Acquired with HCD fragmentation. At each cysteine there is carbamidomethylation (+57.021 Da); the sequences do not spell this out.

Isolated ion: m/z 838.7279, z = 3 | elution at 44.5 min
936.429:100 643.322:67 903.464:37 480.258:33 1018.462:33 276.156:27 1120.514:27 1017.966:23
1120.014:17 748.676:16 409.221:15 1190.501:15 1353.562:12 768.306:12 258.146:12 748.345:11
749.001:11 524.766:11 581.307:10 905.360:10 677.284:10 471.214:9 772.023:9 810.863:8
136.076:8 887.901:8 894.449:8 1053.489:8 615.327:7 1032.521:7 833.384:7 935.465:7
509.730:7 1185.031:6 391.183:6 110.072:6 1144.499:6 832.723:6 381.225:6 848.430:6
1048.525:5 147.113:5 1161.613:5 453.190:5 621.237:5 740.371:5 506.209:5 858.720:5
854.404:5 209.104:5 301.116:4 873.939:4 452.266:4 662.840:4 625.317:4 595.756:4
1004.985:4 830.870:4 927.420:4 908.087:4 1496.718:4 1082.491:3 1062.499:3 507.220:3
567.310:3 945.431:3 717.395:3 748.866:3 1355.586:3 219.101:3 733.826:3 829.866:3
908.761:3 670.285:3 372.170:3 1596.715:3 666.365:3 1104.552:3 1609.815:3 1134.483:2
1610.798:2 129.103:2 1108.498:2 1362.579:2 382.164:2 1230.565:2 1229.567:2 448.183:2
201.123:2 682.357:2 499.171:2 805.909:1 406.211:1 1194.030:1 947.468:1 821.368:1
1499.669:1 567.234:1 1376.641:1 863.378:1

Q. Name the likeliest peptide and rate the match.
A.
#1 SLAHAYPPGPGLYGDIHFDDDEK 0.99

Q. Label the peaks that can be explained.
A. 110.072 [imm(H)], 129.103 [y1-H2O], 136.076 [imm(Y)], 147.113 [y1], 201.123 [b2], 209.104 [internal-AH], 258.146 [y2-H2O], 276.156 [y2], 372.170 [internal-HAY], 381.225 [a4], 391.183 [y3], 406.211 [internal-PPGPG], 409.221 [b4], 452.266 [a5], 453.190 [y7²⁺], 480.258 [b5], 506.209 [y4], 509.730 [y8²⁺], 524.766 [b11²⁺], 581.307 [b12²⁺], 595.756 [y10²⁺], 615.327 [a6], 621.237 [y5], 625.317 [b6-H2O], 643.322 [b6], 662.840 [b13²⁺], 677.284 [y11²⁺], 733.826 [y12²⁺], 740.371 [b7], 748.345 [y20³⁺], 748.676 [y20³⁺ isotope], 748.866 [b15²⁺], 768.306 [y6], 772.023 [y21³⁺], 810.863 [y14²⁺], 830.870 [y15-NH3²⁺], 832.723 [p-H2O³⁺], 873.939 [b17²⁺], 887.901 [y16²⁺], 894.449 [b9], 905.360 [y7], 927.420 [y17-H2O²⁺], 936.429 [y17²⁺], 947.468 [b18²⁺], 1004.985 [b19²⁺], 1017.966 [y18²⁺], 1018.462 [y8], 1048.525 [b11], 1053.489 [y19²⁺], 1062.499 [b20²⁺], 1120.014 [b21²⁺], 1120.514 [b21²⁺ isotope], 1161.613 [b12], 1190.501 [y10], 1353.562 [y11], 1496.718 [b15], 1609.815 [b16]